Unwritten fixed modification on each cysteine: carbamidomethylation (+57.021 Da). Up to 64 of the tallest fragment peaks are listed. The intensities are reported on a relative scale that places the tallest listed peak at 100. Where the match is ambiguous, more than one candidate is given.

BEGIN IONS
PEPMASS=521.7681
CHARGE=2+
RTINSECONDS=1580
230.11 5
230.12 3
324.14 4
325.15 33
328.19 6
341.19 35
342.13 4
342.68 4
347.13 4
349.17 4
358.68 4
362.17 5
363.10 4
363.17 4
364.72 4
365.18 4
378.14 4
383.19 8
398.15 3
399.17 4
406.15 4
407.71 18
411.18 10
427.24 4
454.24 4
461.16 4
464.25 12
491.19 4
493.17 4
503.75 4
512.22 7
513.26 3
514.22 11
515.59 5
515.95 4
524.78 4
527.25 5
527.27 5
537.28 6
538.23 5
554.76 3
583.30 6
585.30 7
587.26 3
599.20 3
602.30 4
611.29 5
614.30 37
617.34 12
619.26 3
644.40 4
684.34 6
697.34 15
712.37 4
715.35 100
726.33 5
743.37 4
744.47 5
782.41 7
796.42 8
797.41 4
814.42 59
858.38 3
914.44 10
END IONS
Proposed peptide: DLVTSWHGK - high, 99%
Mods: none; Elemental formula: C47H71N13O14; Bond coverage: 6 of 8; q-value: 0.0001; From protein: GT1-family glycosyltransferase (CCNA_00469, A0A0H3C3T2); Residues: 267-275; Species: Caulobacter vibrioides
Fragment matches:
341.19	y3 +HGK
527.27	y4 +W
614.30	y5 +S
715.35	y6 +T
814.42	y7 +V
407.71	y7^2+
464.25	y8^2+ +L
328.19	b3 +DLV
697.34	y6-H2O
349.17	y6-H2O^2+
796.42	y7-H2O
513.26	parent-NH3^2+
324.14	WH internal
512.22	TSWH internal

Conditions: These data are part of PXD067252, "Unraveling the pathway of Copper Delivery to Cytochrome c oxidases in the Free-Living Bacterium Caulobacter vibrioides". Derived from Caulobacter vibrioides NA1000. Digest: trypsin. MS used: timsTOF Pro.